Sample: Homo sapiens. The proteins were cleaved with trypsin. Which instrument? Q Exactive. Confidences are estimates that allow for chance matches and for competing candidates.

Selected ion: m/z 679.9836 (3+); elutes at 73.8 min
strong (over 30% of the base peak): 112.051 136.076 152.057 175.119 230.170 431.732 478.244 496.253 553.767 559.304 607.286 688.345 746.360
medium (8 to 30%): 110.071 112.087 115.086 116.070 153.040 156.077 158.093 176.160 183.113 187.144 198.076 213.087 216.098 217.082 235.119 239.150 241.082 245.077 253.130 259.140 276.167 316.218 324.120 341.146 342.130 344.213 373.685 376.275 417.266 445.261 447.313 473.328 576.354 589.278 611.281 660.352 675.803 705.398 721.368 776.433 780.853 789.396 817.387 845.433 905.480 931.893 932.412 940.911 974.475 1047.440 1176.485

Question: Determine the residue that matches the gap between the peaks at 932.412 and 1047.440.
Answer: Spacing 115.028 -> aspartate (D), residue mass 115.027.

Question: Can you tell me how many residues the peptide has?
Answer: Length: 15 residues.

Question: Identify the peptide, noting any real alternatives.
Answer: (+229.16)-NTNEEDDEVREAMTR - 99%

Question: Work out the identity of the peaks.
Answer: 112.087 is immonium R-NH3 | 158.093 is y1-NH3 | 175.119 is y1 | 216.098 is internal-TN | 217.082 is internal-ED-CO | 230.170 is cleaved tag | 245.077 is internal-ED | 259.140 is y2-NH3 | 276.167 is y2 | 316.218 is a1 | 344.213 is b1 | 373.685 is y6-NH3++ | 417.266 is a2 | 431.732 is y7++ | 445.261 is b2 | 478.244 is y4 | 496.253 is y8++ | 553.767 is y9++ | 559.304 is b3 | 589.278 is y5-H2O | 607.286 is y5 | 611.281 is y10++ | 660.352 is a4 | 675.803 is y11++ | 688.345 is b4 | 746.360 is y6-NH3 | 780.853 is b11++ | 789.396 is a5 | 817.387 is b5 | 845.433 is y7-NH3 | 932.412 is b6 | 974.475 is y8-NH3 | 1047.440 is b7 | 1176.485 is b8

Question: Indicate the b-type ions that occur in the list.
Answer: b1, b2, b3, b4, b5, b6, b7, b8 and b11.